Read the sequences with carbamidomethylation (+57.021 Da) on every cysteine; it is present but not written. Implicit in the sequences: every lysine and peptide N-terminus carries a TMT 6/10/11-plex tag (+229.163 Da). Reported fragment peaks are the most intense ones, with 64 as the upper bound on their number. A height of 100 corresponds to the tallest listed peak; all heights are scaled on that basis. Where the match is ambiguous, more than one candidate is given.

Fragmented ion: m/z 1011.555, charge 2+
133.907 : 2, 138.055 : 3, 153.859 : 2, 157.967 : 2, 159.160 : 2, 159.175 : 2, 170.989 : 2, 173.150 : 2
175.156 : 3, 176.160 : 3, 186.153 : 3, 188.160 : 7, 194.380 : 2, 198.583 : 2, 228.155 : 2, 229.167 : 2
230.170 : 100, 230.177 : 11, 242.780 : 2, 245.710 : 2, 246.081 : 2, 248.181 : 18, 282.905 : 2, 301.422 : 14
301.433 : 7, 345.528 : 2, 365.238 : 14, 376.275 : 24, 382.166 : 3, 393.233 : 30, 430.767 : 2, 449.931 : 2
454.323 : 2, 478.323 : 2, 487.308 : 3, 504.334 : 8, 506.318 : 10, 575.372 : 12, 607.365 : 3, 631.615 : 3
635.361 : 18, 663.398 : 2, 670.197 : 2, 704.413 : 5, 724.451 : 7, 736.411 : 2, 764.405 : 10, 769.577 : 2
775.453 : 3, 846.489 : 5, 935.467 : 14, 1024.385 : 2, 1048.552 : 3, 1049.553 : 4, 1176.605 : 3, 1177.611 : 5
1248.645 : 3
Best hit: YLEEGNIQAAEAQK (confidence 99%)
Modifications: only the fixed ones
Intensity explained: 67%
Backbone bonds with an ion: 12 of 13
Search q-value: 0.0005
Source protein: Oxysterol-binding protein (Osbpl7, A2A716)
Protein positions: 762-775
Taxon: Mus musculus
Neutral mass: 2021.095 Da
Order taken from the database: G5-N6
Peak annotations:
133.907 : 2 = none, 138.055 : 3 = none, 153.859 : 2 = none, 157.967 : 2 = none, 159.160 : 2 = none, 159.175 : 2 = none, 170.989 : 2 = none, 173.150 : 2 = none
175.156 : 3 = none, 176.160 : 3 = none, 186.153 : 3 = none, 188.160 : 7 = none, 194.380 : 2 = none, 198.583 : 2 = none, 228.155 : 2 = none, 229.167 : 2 = none
230.170 : 100 = cleaved tag, 230.177 : 11 = none, 242.780 : 2 = none, 245.710 : 2 = none, 246.081 : 2 = none, 248.181 : 18 = none, 282.905 : 2 = none, 301.422 : 14 = none
301.433 : 7 = none, 345.528 : 2 = none, 365.238 : 14 = a1, 376.275 : 24 = y1, 382.166 : 3 = none, 393.233 : 30 = b1, 430.767 : 2 = none, 449.931 : 2 = none
454.323 : 2 = none, 478.323 : 2 = a2, 487.308 : 3 = y2-NH3, 504.334 : 8 = y2, 506.318 : 10 = b2, 575.372 : 12 = y3, 607.365 : 3 = a3, 631.615 : 3 = none
635.361 : 18 = b3, 663.398 : 2 = none, 670.197 : 2 = none, 704.413 : 5 = y4, 724.451 : 7 = none, 736.411 : 2 = a4, 764.405 : 10 = b4, 769.577 : 2 = none
775.453 : 3 = y5, 846.489 : 5 = y6, 935.467 : 14 = b6, 1024.385 : 2 = none, 1048.552 : 3 = b7, 1049.553 : 4 = b7 isotope, 1176.605 : 3 = b8, 1177.611 : 5 = none
1248.645 : 3 = none

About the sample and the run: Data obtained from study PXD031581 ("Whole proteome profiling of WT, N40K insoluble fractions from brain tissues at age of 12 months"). Source organism: Mus musculus. Sample details: run type: fraction series; material: hippocampus; time: 12 months of age; extract: RIPA-insoluble fraction (8 M urea, 2% SDS); tmt mix: wild type and N40K transgenic; fraction: 32. Proteins were digested with trypsin. The measurements used Q Exactive HF as the mass spectrometer and HCD for fragmentation.